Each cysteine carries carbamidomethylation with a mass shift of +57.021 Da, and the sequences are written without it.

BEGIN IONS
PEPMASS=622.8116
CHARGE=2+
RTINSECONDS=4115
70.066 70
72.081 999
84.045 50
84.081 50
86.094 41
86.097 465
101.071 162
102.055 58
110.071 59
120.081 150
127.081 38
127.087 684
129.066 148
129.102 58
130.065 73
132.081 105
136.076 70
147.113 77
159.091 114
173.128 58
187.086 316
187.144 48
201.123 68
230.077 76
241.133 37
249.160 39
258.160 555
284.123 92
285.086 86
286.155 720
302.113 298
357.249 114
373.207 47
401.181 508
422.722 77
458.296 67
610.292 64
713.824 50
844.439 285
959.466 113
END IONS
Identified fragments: 70.066 [Imm-P] | 72.081 [Imm-V] | 84.081 [Imm-K-NH3] | 86.097 [Imm-L/I] | 129.102 [y1-H2O+] | 147.113 [y1+] | 159.091 [Imm-W] | 258.160 [a2+] | 286.155 [b2+] | 302.113 [int. WD] | 357.249 [y3+] | 401.181 [b3+] | 422.722 [y8++] | 458.296 [y4+] | 844.439 [y8+] | 959.466 [y9+]
Peptide: VWDPSSDTPLK (confidence 0.99)
Elemental formula: C56H85N13O19
Calculated monoisotopic mass: 1243.6085 Da
Matched intensity: 64%
Backbone bonds with an ion: 5 of 10
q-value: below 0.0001
Protein's organism: Cryptococcus neoformans
Measured neutral mass: 1243.609 Da
Residues whose order the peaks leave open: V1-W2, P4-D7, P9-L10

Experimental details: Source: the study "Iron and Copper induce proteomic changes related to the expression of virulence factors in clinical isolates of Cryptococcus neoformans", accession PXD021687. organism=Cryptococcus neoformans VNI. Recorded for this sample: strain: clinical isolate 2807 (VNI); material: cytoplasmic protein extract of yeast cells; medium: minimal medium. The protease here was trypsin. Instrument for these spectra: Q Exactive HF.